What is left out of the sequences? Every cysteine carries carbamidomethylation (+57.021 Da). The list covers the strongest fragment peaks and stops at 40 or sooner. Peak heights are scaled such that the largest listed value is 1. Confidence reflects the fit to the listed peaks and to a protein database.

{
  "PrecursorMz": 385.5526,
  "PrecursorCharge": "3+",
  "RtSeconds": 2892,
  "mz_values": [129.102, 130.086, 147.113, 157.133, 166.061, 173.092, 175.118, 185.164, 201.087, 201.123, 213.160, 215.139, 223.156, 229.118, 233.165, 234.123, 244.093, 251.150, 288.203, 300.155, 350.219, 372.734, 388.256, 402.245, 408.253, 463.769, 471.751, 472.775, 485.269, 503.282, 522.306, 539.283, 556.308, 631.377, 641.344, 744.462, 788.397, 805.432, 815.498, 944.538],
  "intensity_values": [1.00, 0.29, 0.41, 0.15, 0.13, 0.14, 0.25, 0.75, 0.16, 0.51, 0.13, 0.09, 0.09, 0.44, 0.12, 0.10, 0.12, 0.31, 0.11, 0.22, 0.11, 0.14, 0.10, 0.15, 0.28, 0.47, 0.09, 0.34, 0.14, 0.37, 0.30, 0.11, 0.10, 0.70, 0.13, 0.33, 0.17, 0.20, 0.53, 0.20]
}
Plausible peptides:
#1 VLHFGQANIR | 99%
Monoisotopic mass: 1153.6356 Da
Mass error: +0.3 ppm
Bond coverage: 5 of 9
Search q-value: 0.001
Species: Cupriavidus metallidurans
Observed mass: 1153.636 Da
Stretches of unproven order: V1-L2, F4-A7
Fragment assignments:
175.118 → y1
185.164 → a2
213.160 → b2
288.203 → y2
350.219 → b3
402.245 → y3
471.751 → y8(2+)
788.397 → y7-17
805.432 → y7
Another precursor seems to contribute: IVEAIKDQLK, 3+, precursor 386.24. Ions: y1 147.113, y3 388.256, y4 503.282, y5 631.377, y6 744.462, y7 815.498, y8 944.538

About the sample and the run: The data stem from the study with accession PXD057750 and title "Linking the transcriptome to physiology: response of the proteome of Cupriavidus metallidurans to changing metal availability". The biological material was derived from Cupriavidus metallidurans CH34. Recorded for this sample: medium: Tris-buffered mineral salt medium with sodium gluconate. The proteins had been digested by trypsin. The fragmentation method was HCD, and the measurements were made on Orbitrap Exploris 480.